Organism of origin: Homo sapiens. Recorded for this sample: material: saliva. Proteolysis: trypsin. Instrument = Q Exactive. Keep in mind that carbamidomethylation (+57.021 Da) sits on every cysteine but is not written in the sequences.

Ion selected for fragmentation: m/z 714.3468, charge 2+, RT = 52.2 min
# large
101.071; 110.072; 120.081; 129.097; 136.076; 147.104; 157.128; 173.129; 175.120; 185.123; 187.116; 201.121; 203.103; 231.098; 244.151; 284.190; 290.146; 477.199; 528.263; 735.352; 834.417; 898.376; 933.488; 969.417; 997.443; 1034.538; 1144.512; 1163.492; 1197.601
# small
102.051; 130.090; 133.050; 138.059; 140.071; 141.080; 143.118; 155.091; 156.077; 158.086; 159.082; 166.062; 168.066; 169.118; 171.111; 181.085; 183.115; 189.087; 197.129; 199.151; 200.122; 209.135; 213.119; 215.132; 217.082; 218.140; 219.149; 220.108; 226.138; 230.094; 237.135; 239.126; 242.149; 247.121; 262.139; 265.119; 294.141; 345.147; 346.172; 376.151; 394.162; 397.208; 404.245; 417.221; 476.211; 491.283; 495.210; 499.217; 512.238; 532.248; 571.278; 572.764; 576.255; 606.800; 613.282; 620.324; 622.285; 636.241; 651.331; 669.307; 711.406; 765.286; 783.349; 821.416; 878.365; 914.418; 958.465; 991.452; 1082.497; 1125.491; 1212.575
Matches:
  TEYTVVDESSVAK, 99%
PTMs: none | Formula: C61H98N14O25 | Calculated monoisotopic mass: 1426.6828 Da | Mass error: -2.6 ppm | Share of listed intensity explained: 31% | Source protein: All-trans-retinol dehydrogenase [NAD(+)] ADH7 (ADH7, P40394) | Order not shown by the fragments: T1-E2, S9-K13
Fragment ions:
231.098	b2
834.417	y8
203.103	a2
136.076	Y immonium
1034.538	y10
933.488	y9
735.352	y7
1197.601	y11
201.121	y2-NH3
477.199	b4-H2O
620.324	y6
394.162	b3
491.283	y5
376.151	b3-H2O
495.210	b4